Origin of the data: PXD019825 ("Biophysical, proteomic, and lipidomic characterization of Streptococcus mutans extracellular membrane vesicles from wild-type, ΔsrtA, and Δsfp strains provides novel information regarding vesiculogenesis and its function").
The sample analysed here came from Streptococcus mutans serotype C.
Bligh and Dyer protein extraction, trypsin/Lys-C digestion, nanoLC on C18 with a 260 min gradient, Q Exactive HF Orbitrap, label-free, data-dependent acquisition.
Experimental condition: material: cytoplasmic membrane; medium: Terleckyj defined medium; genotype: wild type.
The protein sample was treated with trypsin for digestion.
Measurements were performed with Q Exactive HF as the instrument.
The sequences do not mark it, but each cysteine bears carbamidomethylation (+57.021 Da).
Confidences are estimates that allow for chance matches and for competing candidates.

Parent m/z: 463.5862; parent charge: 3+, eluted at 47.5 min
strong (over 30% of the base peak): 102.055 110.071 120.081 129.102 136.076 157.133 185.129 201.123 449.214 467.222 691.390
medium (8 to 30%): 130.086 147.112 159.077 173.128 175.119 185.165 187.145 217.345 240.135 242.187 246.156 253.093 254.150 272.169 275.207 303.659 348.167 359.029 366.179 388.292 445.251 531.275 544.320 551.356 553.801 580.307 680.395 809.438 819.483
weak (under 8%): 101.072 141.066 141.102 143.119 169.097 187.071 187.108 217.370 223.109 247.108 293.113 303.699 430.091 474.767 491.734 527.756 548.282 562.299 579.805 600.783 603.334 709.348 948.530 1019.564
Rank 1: HDLTLEEYLKK - 99%
Mods: none
Calculated monoisotopic mass: 1387.7347 Da
Backbone bonds with an ion: 9 of 10
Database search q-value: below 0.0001
Order taken from the database: H1-D2
Fragment annotation:
Imm-E: 102.06
Imm-H: 110.07
y1-H2O: 129.10
y1-NH3: 130.09
Imm-Y: 136.08
y1: 147.11
b2: 253.09
y2: 275.21
b3-H2O: 348.17
b3: 366.18
y3: 388.29
b4-H2O: 449.21
b4: 467.22
y4: 551.36
b5-H2O: 562.30
b5: 580.31
y5: 680.40
b6: 709.35
y6: 809.44